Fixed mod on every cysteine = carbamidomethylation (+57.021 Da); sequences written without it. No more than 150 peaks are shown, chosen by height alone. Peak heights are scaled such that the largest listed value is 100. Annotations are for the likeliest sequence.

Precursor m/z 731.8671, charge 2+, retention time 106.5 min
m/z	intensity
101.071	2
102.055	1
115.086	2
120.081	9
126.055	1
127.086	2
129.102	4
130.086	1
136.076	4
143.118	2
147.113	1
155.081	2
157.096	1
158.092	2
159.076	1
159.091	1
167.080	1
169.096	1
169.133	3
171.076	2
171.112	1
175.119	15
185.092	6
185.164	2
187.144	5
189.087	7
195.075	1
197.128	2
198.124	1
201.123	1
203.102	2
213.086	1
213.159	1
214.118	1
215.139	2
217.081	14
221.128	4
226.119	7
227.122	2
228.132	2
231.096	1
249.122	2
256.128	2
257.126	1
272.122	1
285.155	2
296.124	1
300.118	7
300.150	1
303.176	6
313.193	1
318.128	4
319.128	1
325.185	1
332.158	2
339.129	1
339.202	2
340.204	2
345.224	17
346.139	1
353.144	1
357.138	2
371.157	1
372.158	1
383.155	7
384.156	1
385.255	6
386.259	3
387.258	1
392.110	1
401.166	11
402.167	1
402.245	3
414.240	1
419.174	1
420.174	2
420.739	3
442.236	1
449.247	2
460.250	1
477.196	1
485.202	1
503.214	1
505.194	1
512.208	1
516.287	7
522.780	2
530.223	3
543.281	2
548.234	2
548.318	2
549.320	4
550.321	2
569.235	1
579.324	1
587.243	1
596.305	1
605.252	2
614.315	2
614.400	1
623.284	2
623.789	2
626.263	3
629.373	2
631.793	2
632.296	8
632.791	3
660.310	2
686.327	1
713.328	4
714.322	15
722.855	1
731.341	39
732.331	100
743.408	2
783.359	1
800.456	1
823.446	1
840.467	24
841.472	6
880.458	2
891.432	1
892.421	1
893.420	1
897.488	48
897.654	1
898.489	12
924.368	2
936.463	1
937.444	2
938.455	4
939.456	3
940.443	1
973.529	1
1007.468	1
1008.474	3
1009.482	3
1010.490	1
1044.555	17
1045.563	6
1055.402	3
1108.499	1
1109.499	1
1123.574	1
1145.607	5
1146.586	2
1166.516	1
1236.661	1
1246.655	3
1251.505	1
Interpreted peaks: 101.071 (immonium Q), 102.055 (immonium E), 120.081 (immonium F), 127.086 (internal GP-CO), 155.081 (internal GP), 158.092 (y1-NH3), 175.119 (y1), 185.092 (internal TT-H2O), 189.087 (a2), 203.102 (internal TT), 213.086 (internal ET-H2O), 214.118 (internal NV), 217.081 (b2), 221.128 (internal TF-CO), 228.132 (internal NL), 231.096 (internal ET), 249.122 (internal TF), 300.118 (b3-H2O), 303.176 (y2), 318.128 (b3), 325.185 (internal PNL), 401.166 (b4-H2O), 402.167 (b4-H2O M+1), 402.245 (y3), 419.174 (b4), 420.739 (y7++), 449.247 (y8++), 516.287 (y4), 522.780 (y9++), 548.234 (b5-H2O), 605.252 (b6-H2O), 629.373 (y5), 722.855 (parent-H2O++), 743.408 (y6), 823.446 (y7-NH3), 840.467 (y7), 841.472 (y7 M+1), 880.458 (y8-NH3), 897.488 (y8), 898.489 (y8 M+1), 1044.555 (y9), 1045.563 (y9 M+1), 1145.607 (y10), 1246.655 (y11)
Suggested sequence: SETTFGPNLNVQR
Confidence: very high, 99%
Modifications: none | Molecular formula: C62H99N19O22 | Monoisotopic mass: 1461.7212 Da | Mass error: -1.1 ppm | Bond coverage: 11 of 12 | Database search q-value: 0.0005 | Precursor neutral mass: 1461.720 Da | Cleavage: one end was not made by the enzyme | Order not fixed by the main ion series: S1-E2

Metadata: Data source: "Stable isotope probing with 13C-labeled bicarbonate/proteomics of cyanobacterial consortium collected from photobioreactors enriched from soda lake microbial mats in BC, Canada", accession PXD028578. Sample organism: Phormidium sp. OSCR. Cell pellets lysed in SDT buffer with bead beating and heating; FASP tryptic digestion; nanoLC on 50 cm PepMap C18 column, 260 min gradient, Q Exactive Plus Orbitrap; 13C/12C of peptides by Calis-p. Recorded for this sample: material: cell pellet; treatment: 13C-bicarbonate (2% 13C); setting: stirred photobioreactor, 16:8 h light:dark. For digestion, trypsin was used. Precursors were fragmented using HCD.